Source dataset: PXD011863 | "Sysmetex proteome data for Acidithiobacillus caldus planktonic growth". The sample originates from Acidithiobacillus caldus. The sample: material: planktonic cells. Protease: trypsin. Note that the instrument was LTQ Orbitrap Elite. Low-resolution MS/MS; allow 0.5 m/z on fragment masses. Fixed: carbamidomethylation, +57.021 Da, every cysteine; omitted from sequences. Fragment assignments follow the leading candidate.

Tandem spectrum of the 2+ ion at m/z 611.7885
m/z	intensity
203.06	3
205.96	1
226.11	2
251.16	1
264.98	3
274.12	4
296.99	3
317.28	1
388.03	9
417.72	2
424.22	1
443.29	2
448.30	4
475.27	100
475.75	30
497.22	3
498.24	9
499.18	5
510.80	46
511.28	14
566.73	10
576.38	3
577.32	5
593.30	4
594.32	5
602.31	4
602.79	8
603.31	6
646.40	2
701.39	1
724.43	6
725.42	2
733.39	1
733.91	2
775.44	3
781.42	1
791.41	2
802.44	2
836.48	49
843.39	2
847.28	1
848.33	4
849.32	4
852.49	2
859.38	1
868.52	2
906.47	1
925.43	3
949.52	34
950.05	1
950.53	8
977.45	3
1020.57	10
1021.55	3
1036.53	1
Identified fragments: 317.28 [y3]; 448.30 [y4]; 577.32 [y5]; 724.43 [y6]; 949.52 [y8]; 475.27 [y8++]; 1020.57 [y9]; 510.80 [y9++]; 576.38 [y10++]; 203.06 [b2]; 274.12 [b3]; 775.44 [b7]; 906.47 [b8]; 977.45 [b9]; 417.72 [y7-H2O++]; 602.79 [prec-H2O++]; 725.42 [y6 iso1]; 1021.55 [y9 iso1]
ID: AMAPQFEMAAR (0.99)
PTMs: none
Chemical formula: C52H83N15O15S2
Calculated mass: 1221.5634 Da
Share of listed intensity explained: 54%
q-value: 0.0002
From protein: Thioredoxin (BAE27_14400, A0A1E7YTD3)
Position in protein: 73-83
Neutral mass: 1221.562 Da